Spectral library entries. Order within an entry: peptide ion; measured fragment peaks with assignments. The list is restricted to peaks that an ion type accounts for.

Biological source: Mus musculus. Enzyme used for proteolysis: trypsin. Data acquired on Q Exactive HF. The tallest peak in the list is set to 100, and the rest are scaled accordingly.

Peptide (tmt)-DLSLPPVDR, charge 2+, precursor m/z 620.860
pico 112.087 intens. 7 = imm(R-NH3)
pico 158.093 intens. 9 = y1-NH3
pico 175.119 intens. 100 = y1
pico 230.170 intens. 49 = cleaved tag
pico 273.120 intens. 8 = y2-NH3
pico 294.182 intens. 9 = int(PPV)
pico 345.197 intens. 42 = b1
pico 409.208 intens. 17 = int(PPVD)
pico 430.286 intens. 8 = a2
pico 458.281 intens. 17 = b2
pico 517.321 intens. 9 = a3
pico 527.303 intens. 18 = b3-H2O
pico 545.314 intens. 68 = b3
pico 566.294 intens. 27 = y5-NH3
pico 583.320 intens. 29 = y5
pico 630.404 intens. 21 = a4
pico 640.388 intens. 14 = b4-H2O
pico 658.398 intens. 61 = b4
pico 783.435 intens. 10 = y7
pico 896.522 intens. 40 = y8
Chance of being right: 99%

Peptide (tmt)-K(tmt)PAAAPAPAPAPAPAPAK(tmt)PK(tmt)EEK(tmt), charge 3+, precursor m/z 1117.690
pico 141.102 intens. 23 = int(PA-CO)
pico 169.097 intens. 47 = int(PA)
pico 230.170 intens. 84 = cleaved tag
pico 240.134 intens. 15 = int(PAA)
pico 266.150 intens. 26 = int(PAP)
pico 311.171 intens. 7 = int(PAAA)
pico 337.187 intens. 48 = int(APAP)
pico 376.276 intens. 13 = y1
pico 408.224 intens. 10 = int(PAAAP)
pico 413.781 intens. 9 = b4++
pico 449.300 intens. 30 = b5++
pico 479.262 intens. 7 = int(PAAAPA)
pico 497.827 intens. 9 = b6++
pico 505.277 intens. 14 = int(PAPAPA)
pico 533.345 intens. 56 = b7++
pico 559.434 intens. 25 = a1
pico 587.429 intens. 100 = b1
pico 617.390 intens. 38 = b9++
pico 694.446 intens. 10 = int(PAPAK(tmt))
pico 701.436 intens. 9 = b11++
pico 755.519 intens. 13 = b3
pico 798.563 intens. 11 = a4
pico 807.514 intens. 37 = y8++
pico 826.556 intens. 36 = b4
pico 869.599 intens. 13 = a5
pico 891.560 intens. 36 = y10++
pico 897.594 intens. 54 = b5
pico 975.605 intens. 23 = y12++
pico 1037.690 intens. 12 = a7
pico 1059.649 intens. 10 = y14++
pico 1065.684 intens. 29 = b7
pico 1088.674 intens. 47 = y5
pico 1205.779 intens. 10 = a9
pico 1233.774 intens. 16 = b9
pico 1614.022 intens. 17 = y8
pico 1782.113 intens. 12 = y10
Chance of being right: 99%

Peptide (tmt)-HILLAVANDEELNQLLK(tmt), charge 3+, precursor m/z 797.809
pico 110.072 intens. 12 = imm(H)
pico 171.113 intens. 7 = int(AV)
pico 230.078 intens. 10 = int(ND)
pico 230.170 intens. 66 = cleaved tag
pico 243.109 intens. 12 = int(NQ)
pico 245.077 intens. 9 = int(DE)
pico 259.093 intens. 6 = int(EE)
pico 297.203 intens. 19 = b3++
pico 301.114 intens. 10 = int(AND)
pico 339.234 intens. 8 = a1
pico 353.745 intens. 49 = b4++
pico 356.193 intens. 8 = int(LNQ)
pico 359.120 intens. 7 = int(NDE)
pico 367.229 intens. 54 = b1
pico 374.120 intens. 7 = int(DEE)
pico 376.276 intens. 100 = y1
pico 389.263 intens. 54 = b5++
pico 438.798 intens. 10 = b6++
pico 452.319 intens. 9 = a2
pico 480.314 intens. 64 = b2
pico 489.360 intens. 96 = y2
pico 588.852 intens. 8 = b9++
pico 593.398 intens. 81 = b3
pico 602.445 intens. 43 = y3
pico 706.483 intens. 65 = b4
pico 713.477 intens. 11 = y4-NH3
pico 730.504 intens. 13 = y4
pico 777.520 intens. 90 = b5
pico 844.547 intens. 18 = y5
pico 876.588 intens. 36 = b6
pico 947.626 intens. 14 = b7
pico 957.633 intens. 6 = y6
Chance of being right: 99%